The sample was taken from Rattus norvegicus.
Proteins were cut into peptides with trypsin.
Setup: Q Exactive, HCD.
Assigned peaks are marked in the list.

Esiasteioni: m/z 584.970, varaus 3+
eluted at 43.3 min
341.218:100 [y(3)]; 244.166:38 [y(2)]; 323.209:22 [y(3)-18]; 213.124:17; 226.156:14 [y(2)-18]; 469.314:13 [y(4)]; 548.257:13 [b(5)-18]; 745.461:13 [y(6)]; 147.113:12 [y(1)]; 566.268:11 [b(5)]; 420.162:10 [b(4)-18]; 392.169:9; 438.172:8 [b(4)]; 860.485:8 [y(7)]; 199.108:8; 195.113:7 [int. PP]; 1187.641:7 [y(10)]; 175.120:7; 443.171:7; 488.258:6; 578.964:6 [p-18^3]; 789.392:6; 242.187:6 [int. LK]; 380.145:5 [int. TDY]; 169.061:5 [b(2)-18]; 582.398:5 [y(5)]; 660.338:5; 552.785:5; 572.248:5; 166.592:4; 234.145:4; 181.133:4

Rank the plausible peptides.
EGNHKPETDYLKPPK, probability 99%